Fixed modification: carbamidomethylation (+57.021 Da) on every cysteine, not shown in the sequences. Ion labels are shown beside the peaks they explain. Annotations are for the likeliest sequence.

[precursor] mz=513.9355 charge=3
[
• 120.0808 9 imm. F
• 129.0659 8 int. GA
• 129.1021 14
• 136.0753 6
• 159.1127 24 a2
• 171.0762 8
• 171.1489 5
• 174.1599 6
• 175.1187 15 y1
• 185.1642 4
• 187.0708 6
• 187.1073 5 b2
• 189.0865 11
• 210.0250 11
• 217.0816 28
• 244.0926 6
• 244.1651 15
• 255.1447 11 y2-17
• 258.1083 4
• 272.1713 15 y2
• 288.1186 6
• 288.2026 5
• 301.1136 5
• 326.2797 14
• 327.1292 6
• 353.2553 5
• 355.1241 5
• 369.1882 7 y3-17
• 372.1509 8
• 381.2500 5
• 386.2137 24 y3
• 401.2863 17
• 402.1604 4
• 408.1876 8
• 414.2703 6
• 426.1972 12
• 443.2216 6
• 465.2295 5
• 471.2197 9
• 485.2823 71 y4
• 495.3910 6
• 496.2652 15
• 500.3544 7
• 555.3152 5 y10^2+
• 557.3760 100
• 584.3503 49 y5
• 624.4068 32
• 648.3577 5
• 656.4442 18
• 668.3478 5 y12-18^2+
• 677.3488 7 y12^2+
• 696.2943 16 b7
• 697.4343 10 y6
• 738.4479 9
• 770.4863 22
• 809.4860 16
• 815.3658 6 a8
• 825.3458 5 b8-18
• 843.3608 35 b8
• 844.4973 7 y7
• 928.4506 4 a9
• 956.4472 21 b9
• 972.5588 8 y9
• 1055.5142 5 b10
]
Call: SVEDHGAFLVVNPR - 99%
Elemental formula: C68H106N20O21
Monoisotopic mass: 1538.7841 Da
Matched intensity: 44%
Bond coverage: 10 of 13
Precursor neutral mass: 1538.785 Da
Stretches of unproven order: S1-V2, E3-D4, G6-A7

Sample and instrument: enzyme=trypsin. Spectra from Q Exactive HF.